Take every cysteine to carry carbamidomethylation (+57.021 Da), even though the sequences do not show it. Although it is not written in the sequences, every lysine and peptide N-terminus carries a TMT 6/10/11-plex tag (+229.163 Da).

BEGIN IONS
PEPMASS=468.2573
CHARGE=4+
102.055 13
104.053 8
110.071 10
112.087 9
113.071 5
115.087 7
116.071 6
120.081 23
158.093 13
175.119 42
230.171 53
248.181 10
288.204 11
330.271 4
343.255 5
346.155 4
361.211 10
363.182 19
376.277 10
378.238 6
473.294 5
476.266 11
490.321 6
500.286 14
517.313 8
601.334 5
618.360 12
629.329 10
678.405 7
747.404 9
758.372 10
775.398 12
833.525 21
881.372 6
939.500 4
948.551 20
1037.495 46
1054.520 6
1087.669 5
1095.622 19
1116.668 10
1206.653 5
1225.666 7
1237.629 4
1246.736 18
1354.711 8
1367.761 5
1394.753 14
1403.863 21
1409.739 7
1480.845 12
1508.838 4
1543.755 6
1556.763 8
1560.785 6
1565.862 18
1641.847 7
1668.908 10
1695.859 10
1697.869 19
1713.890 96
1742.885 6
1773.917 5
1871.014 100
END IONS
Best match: MREEFDKIGMR
Assignment confidence: 99%
Alternative assignments: nothing close
Intensity explained: 44% | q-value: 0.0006 | Protein: Cleavage and polyadenylation specificity factor subunit 5 (NUDT21, O43809) | Residues: 67-77 | Protein's organism: Homo sapiens | Neutral mass: 1869.000 Da | Stretches of unproven order: G9-M10
Ions assigned: 230.17 is intact tag, 1037.50 is b6, 175.12 is y1, 120.08 is imm F, 833.53 is y5, 948.55 is y6, 1095.62 is y7, 363.18 is y3, 1394.75 is b7, 500.29 is b2-NH3, 102.06 is imm E, 158.09 is y1-NH3, 618.36 is a3, 775.40 is b4, 476.27 is y4, 629.33 is b3-NH3, 361.21 is b1, 758.37 is b4-NH3, 747.40 is a4, 112.09 is imm R-NH3, 517.31 is b2, 104.05 is imm M, 1206.65 is y8-H2O, 346.16 is y3-NH3

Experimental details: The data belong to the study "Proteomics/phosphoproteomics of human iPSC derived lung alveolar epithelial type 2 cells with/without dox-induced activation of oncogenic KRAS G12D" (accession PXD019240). Source organism: Homo sapiens. Conditions of this sample: strain: iPSC line with NKX2-1 GFP and SFTPC tdTomato reporters; material: iPSC-derived alveolar epithelial type 2 cells; genotype: doxycycline-inducible KRAS G12D in AAVS1; extract: whole proteome; tmt mix: doxycycline vs vehicle. Digestion: trypsin. Acquisition instrument: Q Exactive HF-X. Charge deconvolution was applied to those fragments whose charge was readable.